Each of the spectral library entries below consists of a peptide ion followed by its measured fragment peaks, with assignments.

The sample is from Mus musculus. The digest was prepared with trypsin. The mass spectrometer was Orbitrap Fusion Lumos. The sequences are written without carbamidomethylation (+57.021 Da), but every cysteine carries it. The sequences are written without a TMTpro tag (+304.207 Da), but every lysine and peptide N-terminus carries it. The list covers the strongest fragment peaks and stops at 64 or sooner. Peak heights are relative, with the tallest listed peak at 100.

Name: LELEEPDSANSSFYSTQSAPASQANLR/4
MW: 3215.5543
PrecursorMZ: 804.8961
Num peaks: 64
110.071 17
120.080 29 immonium F
136.075 38 immonium Y
141.102 12
148.838 10
148.848 16
148.859 27
148.870 38
148.879 28
148.889 16
148.899 7
158.092 8 y1-NH3
169.097 8
173.149 8
175.118 23 y1
178.166 7
185.092 12
197.128 8
213.087 23
216.097 12
226.119 7
230.170 49
232.176 12
282.108 14 int(PDS-H2O)
300.118 8 int(PDS)
305.214 48 tag ion
307.203 10
311.170 9
323.224 16
325.187 9
341.146 8
356.737 13
388.288 14
390.303 22 a1
402.245 8 y3
406.262 9
418.298 47 b1
434.256 14
451.319 76
473.282 11 y4
505.330 8
522.357 9
547.340 65 b2
550.387 11
563.299 46
619.417 8
635.404 63
660.425 49 b3
676.383 32
688.373 17 y6
740.461 7
747.420 74
748.491 7
759.411 9 y7
789.467 59 b4
841.509 17
856.462 100 y8
860.505 17
861.506 22
918.509 56 b5
927.500 13 y9
973.585 7
974.595 7
1014.530 26 y10
How sure: very high

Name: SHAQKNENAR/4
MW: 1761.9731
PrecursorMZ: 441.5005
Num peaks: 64
110.071 100 immonium H
111.055 8
112.087 5 immonium R-NH3
115.086 6
116.070 4
120.069 5
136.050 30
136.076 7
148.855 5
148.865 7
158.092 13 y1-NH3
175.119 54 y1
181.133 5
209.103 7 int(HA)
225.098 10
230.170 15
242.153 14
246.156 7 y2
250.659 5
256.151 9 b2-H2O++
271.119 10
272.172 8
300.674 6 b3++
301.130 5
305.214 47 tag ion
323.225 14
360.199 20 y3
362.235 7
364.251 14 a1
374.236 15
388.288 27
391.262 6
392.246 82 b1
451.319 26
489.241 14 y4
501.310 94 a2
511.294 7 b2-H2O
529.305 77 b2
565.362 16
573.812 7 y7-NH3++
580.362 6
586.257 9 y5-NH3
600.342 12 b3
603.284 33 y5
617.369 6
657.403 6
685.337 8
728.401 6 b4
728.424 12
769.409 10
781.480 5
863.442 6
878.459 6
880.468 25
991.500 14
1008.526 28
1035.585 15 y6
1062.537 10
1079.563 53
1108.564 5
1163.645 13 y7
1234.680 14 y8
1371.742 5 y9
1647.940 5
How sure: very high